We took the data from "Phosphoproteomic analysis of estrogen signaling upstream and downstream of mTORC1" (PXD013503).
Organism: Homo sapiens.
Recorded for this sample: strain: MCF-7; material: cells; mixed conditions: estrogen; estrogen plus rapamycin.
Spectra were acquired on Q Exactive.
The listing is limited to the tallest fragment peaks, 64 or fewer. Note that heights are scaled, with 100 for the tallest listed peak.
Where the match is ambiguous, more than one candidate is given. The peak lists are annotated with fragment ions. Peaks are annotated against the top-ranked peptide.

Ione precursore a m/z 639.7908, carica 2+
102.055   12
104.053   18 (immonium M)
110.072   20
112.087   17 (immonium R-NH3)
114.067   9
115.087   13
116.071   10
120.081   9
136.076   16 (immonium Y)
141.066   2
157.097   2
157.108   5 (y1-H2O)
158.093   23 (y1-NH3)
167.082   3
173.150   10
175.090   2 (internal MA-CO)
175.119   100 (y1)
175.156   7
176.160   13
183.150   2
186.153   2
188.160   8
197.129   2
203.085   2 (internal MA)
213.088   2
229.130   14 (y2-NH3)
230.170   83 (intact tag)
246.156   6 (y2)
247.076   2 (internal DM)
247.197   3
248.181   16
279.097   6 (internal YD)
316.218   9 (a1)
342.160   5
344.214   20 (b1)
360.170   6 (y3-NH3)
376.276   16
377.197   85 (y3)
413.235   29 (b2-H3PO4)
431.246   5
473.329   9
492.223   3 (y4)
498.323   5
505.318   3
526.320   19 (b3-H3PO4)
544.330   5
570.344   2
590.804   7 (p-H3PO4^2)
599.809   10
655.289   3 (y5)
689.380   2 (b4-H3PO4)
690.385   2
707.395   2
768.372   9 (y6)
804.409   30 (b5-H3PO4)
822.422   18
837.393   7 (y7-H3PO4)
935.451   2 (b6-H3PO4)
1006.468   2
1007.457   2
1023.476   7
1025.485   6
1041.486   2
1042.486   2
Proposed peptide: (tmt)-NS(ph)LYDMAR (confident, 99%)
PTMs: a TMT 6/10/11-plex tag on the N-terminus and phosphorylation on S2
Formula: C48[13C]4H85N13[15N]O19PS
Theoretical neutral mass: 1277.5678 Da
Explained intensity: 68%
Measured neutral mass: 1277.567 Da